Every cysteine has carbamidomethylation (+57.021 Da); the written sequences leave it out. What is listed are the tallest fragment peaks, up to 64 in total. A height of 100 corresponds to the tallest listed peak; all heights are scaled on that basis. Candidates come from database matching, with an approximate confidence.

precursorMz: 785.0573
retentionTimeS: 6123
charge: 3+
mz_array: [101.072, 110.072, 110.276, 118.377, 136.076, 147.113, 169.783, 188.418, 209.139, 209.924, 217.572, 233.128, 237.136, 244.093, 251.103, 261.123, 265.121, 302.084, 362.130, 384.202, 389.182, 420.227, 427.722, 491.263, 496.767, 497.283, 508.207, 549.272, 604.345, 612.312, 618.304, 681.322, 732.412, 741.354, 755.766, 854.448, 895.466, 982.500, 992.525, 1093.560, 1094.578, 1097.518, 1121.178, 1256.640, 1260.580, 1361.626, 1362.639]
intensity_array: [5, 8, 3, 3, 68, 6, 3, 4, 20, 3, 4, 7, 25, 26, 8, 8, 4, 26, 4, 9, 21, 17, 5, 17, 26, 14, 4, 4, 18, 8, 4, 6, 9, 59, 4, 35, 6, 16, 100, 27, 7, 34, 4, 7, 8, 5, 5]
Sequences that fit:
1) HVFIDEIQDYTPYQLACLK, confident
PTMs: only the fixed ones
Cleavages seen: 16 of 18
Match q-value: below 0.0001
Protein: ATP-dependent DNA helicase (BSQ49_01095, A0A3S6QM28)
Position in protein: 531-549
Measured neutral mass: 2352.150 Da
Residues the ladder does not order: H1-V2, C17-L18
Fragment matches: 101.07 is imm. Q | 110.07 is imm. H | 136.08 is imm. Y | 147.11 is y1 | 209.14 is a2 | 233.13 is int PY-CO | 237.14 is b2 | 244.09 is int QD | 261.12 is int PY | 384.20 is b3 | 389.18 is int PYQ | 420.23 is y3 | 427.72 is b7 2+ | 491.26 is y4 | 496.77 is y8 2+ | 497.28 is b4 | 549.27 is b9 2+ | 604.35 is y5 | 612.31 is b5 | 681.32 is b11 2+ | 732.41 is y6 | 741.35 is b6 | 854.45 is b7 | 895.47 is y7 | 982.50 is b8 | 992.53 is y8 | 1093.56 is y9 | 1097.52 is b9 | 1256.64 is y10 | 1260.58 is b10 | 1361.63 is b11 | 1362.64 is b11 isotope

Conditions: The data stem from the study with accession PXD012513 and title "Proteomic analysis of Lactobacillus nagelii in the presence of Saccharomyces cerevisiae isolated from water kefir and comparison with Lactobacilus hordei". The sample: organism: Liquorilactobacillus hordei; strain: TMW 1.1822; material: whole culture cells; treatment: none (single culture); time: 10 hour; medium: water kefir medium. The proteins underwent trypsin digestion. The peptide ions were fragmented by HCD; the mass spectrometer was Q Exactive HF.